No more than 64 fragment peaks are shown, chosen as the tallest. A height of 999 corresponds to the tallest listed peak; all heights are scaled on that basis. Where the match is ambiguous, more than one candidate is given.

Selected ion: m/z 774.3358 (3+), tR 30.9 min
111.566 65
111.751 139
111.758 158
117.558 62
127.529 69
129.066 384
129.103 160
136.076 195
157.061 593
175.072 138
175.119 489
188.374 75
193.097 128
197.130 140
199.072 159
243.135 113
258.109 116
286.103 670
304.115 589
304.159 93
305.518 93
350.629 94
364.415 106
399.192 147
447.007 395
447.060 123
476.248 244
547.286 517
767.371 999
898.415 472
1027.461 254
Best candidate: SSEIESEQEM[Oxidation]KEMGYAATER
Confidence in the match: 90%
Chemical formula: C93H149N25O40S2; Calculated monoisotopic mass: 2319.9835 Da; Error: +0.9 ppm; Explained intensity: 71%; Bond coverage: 9 of 19; Organism: Homo sapiens
Annotation:
y1 175.119
y2 304.159
y4 476.248
y5 547.286
y7 767.371
y8 898.415
y9 1027.461
b2 175.072
b3 304.115
b2-H2O 157.061
b3-H2O 286.103
b4-H2O 399.192
internal-EI 243.135
internal-EQ 258.109
Imm-Y 136.076

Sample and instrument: The sample material stems from Homo sapiens. Spectra were acquired by HCD fragmentation.